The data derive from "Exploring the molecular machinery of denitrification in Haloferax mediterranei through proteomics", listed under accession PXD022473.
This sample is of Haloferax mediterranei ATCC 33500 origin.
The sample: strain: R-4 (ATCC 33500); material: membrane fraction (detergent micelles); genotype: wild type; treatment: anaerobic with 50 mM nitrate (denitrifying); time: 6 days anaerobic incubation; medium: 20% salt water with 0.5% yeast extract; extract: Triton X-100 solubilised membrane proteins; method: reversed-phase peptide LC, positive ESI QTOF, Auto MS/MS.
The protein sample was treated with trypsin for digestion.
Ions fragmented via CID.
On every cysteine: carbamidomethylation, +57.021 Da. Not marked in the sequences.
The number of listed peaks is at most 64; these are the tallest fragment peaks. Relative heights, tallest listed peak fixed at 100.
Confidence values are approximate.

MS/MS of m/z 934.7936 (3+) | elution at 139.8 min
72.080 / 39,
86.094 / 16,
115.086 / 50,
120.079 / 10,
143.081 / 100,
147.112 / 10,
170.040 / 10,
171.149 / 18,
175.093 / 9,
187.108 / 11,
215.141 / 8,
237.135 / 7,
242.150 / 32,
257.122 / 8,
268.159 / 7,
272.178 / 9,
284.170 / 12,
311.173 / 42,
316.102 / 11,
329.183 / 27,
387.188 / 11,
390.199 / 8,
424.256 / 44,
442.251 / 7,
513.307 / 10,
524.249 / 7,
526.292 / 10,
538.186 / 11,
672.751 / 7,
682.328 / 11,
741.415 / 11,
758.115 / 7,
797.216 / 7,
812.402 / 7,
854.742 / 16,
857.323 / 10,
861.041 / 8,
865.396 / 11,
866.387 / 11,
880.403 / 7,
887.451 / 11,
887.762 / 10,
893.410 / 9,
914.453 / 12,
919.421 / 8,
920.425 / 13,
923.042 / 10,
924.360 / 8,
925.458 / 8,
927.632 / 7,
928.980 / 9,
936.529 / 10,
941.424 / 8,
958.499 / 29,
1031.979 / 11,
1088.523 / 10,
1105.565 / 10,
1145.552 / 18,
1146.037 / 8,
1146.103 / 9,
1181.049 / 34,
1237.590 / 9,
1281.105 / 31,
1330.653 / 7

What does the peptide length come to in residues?
24 residues in total.

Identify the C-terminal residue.
Lysine [K].

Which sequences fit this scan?
[Carbamyl]-VVSLADIFEHVEGEEFGDFIELHK 0.85; alternatively none of these 0.15

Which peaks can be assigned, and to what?
immonium V at 72.080 | immonium L/I at 86.094 | a(1)+ at 115.086 | immonium F at 120.079 | b(1)+ at 143.081 | y(1)+ at 147.112 | int VS at 187.108 | int HV at 237.135 | b(2)+ at 242.150 | y(2)+ at 284.170 | b(3)-H2O+ at 311.173 | b(3)+ at 329.183 | int SLAD at 387.188 | int IFE at 390.199 | b(4)-H2O+ at 424.256 | b(5)+ at 513.307 | y(4)+ at 526.292 | y(11)++ at 682.328 | b(7)+ at 741.415 | y(15)++ at 893.410 | y(8)+ at 958.499 | y(9)-NH3+ at 1088.523 | y(9)+ at 1105.565 | y(19)++ at 1145.552 | y(20)++ at 1181.049 | y(21)++ at 1237.590 | y(22)++ at 1281.105 | y(23)++ at 1330.653

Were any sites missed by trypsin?
The peptide contains none.

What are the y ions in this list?
y1, y2, y4, y8, y9, y11, y15, y19, y20, y21, y22 and y23.

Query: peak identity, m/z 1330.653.
The ion at m/z 1330.653 is y(23)++, corresponding to the last 23 residues (VSLADIFEHVEGEEFGDFIELHK), charge 2+.

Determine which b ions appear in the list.
b1, b2, b3, b5 and b7.